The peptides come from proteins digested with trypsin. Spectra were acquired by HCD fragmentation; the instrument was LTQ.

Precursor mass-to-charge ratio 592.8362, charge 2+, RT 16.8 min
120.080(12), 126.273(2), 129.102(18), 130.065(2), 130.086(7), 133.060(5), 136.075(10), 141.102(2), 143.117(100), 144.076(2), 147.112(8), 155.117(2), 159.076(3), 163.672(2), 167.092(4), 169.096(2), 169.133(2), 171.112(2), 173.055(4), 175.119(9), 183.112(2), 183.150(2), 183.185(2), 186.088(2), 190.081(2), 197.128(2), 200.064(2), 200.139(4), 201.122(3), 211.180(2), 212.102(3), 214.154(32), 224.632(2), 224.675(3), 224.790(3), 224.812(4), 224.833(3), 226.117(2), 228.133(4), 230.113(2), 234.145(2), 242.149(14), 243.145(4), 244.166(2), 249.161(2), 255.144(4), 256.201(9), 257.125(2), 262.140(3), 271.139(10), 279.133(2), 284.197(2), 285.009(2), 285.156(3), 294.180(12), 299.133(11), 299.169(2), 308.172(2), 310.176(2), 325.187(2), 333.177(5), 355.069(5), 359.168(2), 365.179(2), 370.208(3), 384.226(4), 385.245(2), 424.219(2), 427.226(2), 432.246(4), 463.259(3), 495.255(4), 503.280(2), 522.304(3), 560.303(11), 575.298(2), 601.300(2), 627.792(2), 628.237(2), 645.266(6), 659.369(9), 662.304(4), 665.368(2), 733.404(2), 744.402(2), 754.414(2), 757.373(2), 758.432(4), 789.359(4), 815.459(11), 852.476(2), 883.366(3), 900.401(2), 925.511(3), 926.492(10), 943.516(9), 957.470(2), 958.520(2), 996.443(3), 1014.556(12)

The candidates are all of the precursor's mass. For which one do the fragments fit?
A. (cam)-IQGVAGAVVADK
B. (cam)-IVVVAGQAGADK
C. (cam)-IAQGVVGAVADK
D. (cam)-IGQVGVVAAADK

Answer: C, (cam)-IAQGVVGAVADK. Matches among the b and y ions: 8 for A, 5 for B, 15 for C and 6 for D.

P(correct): 85%
Peak labels:
| m/z | ion |
|---|---|
| 147.112 | y1 +K |
| 262.140 | y2 +D |
| 333.177 | y3 +A |
| 432.246 | y4 +V |
| 503.280 | y5 +A |
| 560.303 | y6 +G |
| 659.369 | y7 +V |
| 758.432 | y8 +V |
| 815.459 | y9 +G |
| 943.516 | y10 +Q |
| 1014.556 | y11 +A |
| 171.112 | b1 +(cam)-I |
| 242.149 | b2 +A |
| 370.208 | b3 +Q |
| 427.226 | b4 +G |
| 129.102 | y1-18 |
| 130.086 | y1-17 |
| 925.511 | y10-18 |
| 926.492 | y10-17 |
| 463.259 | y10-18^2 |
| 665.368 | b7-17 |
| 143.117 | a1 |
| 214.154 | a2 |
| 186.088 | internal QG |
| 228.133 | internal VGA |
| 257.125 | internal AQG |
| 285.156 | internal QGV |
| 299.169 | internal GAVA |
| 384.226 | internal QGVV |